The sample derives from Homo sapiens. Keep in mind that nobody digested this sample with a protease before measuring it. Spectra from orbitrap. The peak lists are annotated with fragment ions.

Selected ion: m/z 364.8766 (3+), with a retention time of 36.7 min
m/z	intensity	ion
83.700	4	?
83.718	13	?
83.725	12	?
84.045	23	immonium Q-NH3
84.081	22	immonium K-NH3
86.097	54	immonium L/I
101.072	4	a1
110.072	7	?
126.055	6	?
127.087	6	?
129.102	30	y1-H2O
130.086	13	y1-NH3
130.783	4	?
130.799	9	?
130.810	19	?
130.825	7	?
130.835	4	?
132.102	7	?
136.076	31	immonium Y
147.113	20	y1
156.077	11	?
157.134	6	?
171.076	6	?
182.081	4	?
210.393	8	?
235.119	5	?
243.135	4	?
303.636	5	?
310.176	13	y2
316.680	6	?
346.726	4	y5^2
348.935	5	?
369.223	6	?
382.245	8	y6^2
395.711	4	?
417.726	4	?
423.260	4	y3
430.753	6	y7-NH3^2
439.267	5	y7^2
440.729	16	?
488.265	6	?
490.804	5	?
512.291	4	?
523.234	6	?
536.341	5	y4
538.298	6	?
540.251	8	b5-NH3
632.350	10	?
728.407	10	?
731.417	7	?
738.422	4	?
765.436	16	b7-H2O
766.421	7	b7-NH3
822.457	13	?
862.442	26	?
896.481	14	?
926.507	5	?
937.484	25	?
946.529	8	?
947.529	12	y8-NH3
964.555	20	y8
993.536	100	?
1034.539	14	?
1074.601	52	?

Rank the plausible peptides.
1) QSNARLLYK (confidence 99%)